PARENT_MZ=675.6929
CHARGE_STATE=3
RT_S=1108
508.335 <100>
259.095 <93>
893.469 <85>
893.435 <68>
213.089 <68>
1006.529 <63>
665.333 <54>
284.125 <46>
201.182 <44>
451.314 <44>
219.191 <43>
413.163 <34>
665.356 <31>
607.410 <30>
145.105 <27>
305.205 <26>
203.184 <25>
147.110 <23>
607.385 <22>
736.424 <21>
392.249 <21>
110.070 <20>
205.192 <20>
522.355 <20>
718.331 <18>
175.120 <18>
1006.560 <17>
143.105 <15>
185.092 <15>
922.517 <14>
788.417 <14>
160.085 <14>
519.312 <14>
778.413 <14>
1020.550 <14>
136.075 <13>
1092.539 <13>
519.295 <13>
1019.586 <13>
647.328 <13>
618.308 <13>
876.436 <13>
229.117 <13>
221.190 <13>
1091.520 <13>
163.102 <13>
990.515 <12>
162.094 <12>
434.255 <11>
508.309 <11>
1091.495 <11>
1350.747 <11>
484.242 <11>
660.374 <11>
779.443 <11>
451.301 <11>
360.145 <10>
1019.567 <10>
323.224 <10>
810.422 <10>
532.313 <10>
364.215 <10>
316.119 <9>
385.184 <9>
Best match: [+304.2054]-SSADIDLPDAEVGK[+304.2054] (confident, 99%)
Modified residues: an iTRAQ 8-plex tag on the N-terminus and an iTRAQ 8-plex tag on K14 | Chemical formula: C73[13C]14H145N21[15N]2O31 | Theoretical neutral mass: 2024.0887 Da | Precursor mass error: -15.7 ppm | Share of listed intensity explained: 34%
Peak labels:
m/z 284.125: int(PDA)
m/z 392.249: b1
m/z 413.163: int(PDAE)
m/z 451.314: y1
m/z 508.335: y2
m/z 532.313: b3-H2O
m/z 607.410: y3
m/z 647.328: b4-H2O
m/z 665.333: b4
m/z 778.413: b5
m/z 893.435: b6
m/z 922.517: y6
m/z 1006.529: b7
m/z 1019.567: y7

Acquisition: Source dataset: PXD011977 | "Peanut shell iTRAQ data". The sample comes from Arachis hypogaea. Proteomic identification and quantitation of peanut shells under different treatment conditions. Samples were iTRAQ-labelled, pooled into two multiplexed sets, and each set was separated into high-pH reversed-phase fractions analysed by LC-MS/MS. Experimental condition: run type: fraction series; material: shell; extract: high-pH reversed-phase peptide fraction; itraq channels: mixed treatment conditions. Protein digestion was performed with trypsin. Measured on TripleTOF 5600.